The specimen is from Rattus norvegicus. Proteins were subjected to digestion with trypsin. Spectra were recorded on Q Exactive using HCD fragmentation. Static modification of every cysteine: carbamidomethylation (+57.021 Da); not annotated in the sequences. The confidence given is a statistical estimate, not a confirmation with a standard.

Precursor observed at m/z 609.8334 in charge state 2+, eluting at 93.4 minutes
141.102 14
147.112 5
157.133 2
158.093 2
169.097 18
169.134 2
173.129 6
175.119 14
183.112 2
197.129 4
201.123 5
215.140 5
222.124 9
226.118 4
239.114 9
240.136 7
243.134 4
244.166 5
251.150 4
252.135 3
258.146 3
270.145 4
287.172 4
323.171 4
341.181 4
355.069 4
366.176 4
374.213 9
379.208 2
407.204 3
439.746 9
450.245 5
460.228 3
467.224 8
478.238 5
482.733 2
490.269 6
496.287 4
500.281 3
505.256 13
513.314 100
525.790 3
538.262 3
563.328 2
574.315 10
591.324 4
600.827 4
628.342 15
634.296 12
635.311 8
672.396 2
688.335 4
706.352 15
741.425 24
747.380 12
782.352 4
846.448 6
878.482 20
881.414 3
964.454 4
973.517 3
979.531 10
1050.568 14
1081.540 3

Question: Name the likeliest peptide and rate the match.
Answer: APATHLDPQLR [0.99]

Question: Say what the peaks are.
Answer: 513.314: y4; 741.425: y6; 878.482: y7; 169.097: b2; 706.352: b7; 628.342: y5; 175.119: y1; 1050.568: y9; 141.102: a2; 574.315: y10++; 979.531: y8; 439.746: y7++; 222.124: b3-H2O; 239.114: int TH; 635.311: int PATHLD; 467.224: int THLD; 240.136: b3; 490.269: y8++; 478.238: b5; 450.245: a5; 496.287: y4-NH3; 366.176: int HLD; 270.145: int PAT; 251.150: int HL; 341.181: b4; 688.335: b7-H2O; 600.827: prec-H2O++; 226.118: int PQ; 591.324: b6; 323.171: b4-H2O; 460.228: b5-H2O; 252.135: int PAT-H2O; 407.204: int PATH; 525.790: y9++; 563.328: a6; 158.093: y1-NH3

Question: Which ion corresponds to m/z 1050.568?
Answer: The ion at m/z 1050.568 is y9, corresponding to the last 9 residues (ATHLDPQLR), charge 1+.

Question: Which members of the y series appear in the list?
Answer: y1, y4, y5, y6, y7, y8, y9 and y10.

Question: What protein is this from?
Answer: Pyruvate carboxylase, mitochondrial (Pc, P52873), residues 278 to 288.

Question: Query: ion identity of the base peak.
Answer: At m/z 513.314: y4, corresponding to the last 4 residues (PQLR), charge 1+.